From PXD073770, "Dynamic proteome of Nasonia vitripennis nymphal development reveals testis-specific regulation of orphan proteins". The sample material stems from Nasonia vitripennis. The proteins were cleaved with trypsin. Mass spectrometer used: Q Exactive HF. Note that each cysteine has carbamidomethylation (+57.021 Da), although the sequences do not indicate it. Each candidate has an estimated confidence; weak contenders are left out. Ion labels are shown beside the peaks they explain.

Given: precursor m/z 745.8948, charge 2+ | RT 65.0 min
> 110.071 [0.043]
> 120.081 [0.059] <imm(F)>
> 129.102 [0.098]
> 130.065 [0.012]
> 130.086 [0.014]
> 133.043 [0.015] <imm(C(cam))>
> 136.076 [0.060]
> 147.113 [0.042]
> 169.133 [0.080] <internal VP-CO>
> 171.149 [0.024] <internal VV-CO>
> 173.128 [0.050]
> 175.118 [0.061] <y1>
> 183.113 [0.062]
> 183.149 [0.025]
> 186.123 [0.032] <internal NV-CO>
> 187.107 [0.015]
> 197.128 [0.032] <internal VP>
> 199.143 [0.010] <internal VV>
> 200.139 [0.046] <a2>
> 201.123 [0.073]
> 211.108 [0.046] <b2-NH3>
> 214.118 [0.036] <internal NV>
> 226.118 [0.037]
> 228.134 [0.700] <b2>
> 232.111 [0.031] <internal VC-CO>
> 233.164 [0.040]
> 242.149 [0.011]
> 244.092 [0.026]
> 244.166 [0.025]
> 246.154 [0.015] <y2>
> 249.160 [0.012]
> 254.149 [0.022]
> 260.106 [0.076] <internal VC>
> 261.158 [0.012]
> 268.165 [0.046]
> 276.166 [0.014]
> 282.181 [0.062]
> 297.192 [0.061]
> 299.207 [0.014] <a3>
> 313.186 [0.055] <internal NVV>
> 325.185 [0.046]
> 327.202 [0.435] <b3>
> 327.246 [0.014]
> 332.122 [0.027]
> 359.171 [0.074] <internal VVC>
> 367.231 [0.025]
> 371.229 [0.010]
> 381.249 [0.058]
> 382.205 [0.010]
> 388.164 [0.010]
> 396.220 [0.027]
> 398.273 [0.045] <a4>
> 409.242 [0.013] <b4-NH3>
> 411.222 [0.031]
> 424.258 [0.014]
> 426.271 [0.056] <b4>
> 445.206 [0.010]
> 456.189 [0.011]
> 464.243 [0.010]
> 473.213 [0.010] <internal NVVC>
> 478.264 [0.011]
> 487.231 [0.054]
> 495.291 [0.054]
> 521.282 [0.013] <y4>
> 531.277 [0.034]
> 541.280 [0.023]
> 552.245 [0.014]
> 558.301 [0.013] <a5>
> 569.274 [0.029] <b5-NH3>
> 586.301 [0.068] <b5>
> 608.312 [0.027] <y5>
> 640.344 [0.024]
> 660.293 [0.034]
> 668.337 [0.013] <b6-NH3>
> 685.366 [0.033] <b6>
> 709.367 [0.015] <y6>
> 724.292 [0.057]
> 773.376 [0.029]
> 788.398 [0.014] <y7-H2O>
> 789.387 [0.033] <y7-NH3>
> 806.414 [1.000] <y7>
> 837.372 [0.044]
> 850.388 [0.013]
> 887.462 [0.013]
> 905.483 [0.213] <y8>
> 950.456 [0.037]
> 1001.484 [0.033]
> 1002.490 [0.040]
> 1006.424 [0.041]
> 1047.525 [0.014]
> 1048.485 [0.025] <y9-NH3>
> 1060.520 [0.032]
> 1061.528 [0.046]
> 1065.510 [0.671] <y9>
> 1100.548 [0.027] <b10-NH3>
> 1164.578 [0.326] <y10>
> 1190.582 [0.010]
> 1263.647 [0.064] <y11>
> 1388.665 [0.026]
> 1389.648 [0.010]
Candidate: LNVVCVPTSFQAR
Certainty: almost certain
PTMs: only the fixed ones
Chemical formula: C65H107N19O19S
Calculated mass: 1489.7711 Da
Precursor error: +2.6 ppm
Share of listed intensity explained: 71%
Cleavages seen: 10 of 12
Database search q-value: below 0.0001
Source protein: Ribose-5-phosphate isomerase (A0A7M7G8M5)
Taxon: Nasonia vitripennis
Observed mass: 1489.775 Da
Probably co-isolated: AGPVVDILGDEM[+15.9949]TR (2+), giving 226.118 = b3, 276.166 = y2, 325.185 = b4, 552.245 = y4, 724.292 = y6, 837.372 = y7, 950.456 = y8